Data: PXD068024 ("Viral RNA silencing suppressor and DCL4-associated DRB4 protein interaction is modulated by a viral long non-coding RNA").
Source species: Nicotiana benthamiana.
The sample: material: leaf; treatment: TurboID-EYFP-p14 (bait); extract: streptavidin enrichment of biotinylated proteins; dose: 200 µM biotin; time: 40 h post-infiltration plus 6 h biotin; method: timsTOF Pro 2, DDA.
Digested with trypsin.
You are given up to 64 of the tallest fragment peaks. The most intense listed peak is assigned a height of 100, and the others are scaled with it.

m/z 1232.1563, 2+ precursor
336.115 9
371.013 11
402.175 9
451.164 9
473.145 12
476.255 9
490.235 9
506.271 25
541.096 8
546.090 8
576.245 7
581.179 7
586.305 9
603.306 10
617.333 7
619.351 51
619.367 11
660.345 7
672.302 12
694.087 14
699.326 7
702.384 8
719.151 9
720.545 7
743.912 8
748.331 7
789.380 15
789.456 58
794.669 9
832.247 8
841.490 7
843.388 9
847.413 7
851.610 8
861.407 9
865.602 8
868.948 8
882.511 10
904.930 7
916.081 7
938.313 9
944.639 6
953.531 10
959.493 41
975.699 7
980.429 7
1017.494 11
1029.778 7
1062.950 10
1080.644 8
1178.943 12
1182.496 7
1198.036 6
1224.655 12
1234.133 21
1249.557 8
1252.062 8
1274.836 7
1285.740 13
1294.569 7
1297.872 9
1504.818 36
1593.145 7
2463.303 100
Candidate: ILFNDGEAVGYGDPLIAVLPSFR (90%)
Elemental formula: C115H175N27O33; Calculated mass: 2462.2846 Da; Mass error: +5.5 ppm; Explained intensity: 44%; Precursor neutral mass: 2462.298 Da; Stretches of unproven order: I1-D5, A8-V9, G10-I16, A17-V18, P20-R23
Assignments:
m/z 506.27: y4
m/z 619.35: y5
m/z 789.46: y7
m/z 1504.82: y14
m/z 603.31: b5
m/z 660.35: b6
m/z 789.38: b7
m/z 959.49: b9
m/z 743.91: y14-H2O(2+)
m/z 843.39: b8-NH3
m/z 2463.30: parent